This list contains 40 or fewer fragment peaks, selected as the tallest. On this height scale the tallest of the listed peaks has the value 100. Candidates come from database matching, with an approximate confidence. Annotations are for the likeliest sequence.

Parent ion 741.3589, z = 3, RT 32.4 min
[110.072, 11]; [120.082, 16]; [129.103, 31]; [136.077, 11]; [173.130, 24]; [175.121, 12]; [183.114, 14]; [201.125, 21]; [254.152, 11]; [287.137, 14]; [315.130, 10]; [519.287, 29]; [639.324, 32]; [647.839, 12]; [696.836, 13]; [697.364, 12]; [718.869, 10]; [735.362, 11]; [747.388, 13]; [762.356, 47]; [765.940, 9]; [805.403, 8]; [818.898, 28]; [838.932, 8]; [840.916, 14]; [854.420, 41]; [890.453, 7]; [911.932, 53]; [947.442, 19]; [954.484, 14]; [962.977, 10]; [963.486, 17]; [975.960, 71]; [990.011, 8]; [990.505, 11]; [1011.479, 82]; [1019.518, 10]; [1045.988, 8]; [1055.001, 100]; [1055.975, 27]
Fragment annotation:
175.121	y1 +R
519.287	y4 +GMR
747.388	y6 +ID
639.324	y12++
696.836	y13++ +D
762.356	y14++ +M
818.898	y15++ +I
854.420	y16++ +A
911.932	y17++ +D
947.442	y18++ +A
975.960	y19++ +G
1011.479	y20++ +A
1055.001	y21++ +S
201.125	b2 +IS
1045.988	y21-H2O++
183.114	b2-H2O
254.152	b3-H2O
173.130	a2
735.362	precursor-H2O+++
287.137	int SAGA
315.130	int AGAD
Proposed sequence: ISAGADAIMDLSTGGDIDGMRR
Certainty: near certain
Chemical formula: C89H152N28O34S2
Calculated monoisotopic mass: 2221.0467 Da
Explained intensity: 73%
Bond coverage: 13 of 21
Observed mass: 2221.055 Da
Residues whose order the peaks leave open: L11-D16, I17-D18, G19-R21

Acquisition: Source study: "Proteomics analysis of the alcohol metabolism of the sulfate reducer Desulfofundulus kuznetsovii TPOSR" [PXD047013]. Organism(s): Desulfofundulus sp. TPOSR. Experimental condition: strain: TPOSR (DSM 110707); genome: GCF_011393055.1; material: cells; treatment: methanol (20 mM) as electron donor; time: mid-exponential phase. Cleavage enzyme: trypsin. Fragment spectra were generated by HCD and measured on Orbitrap Exploris 480.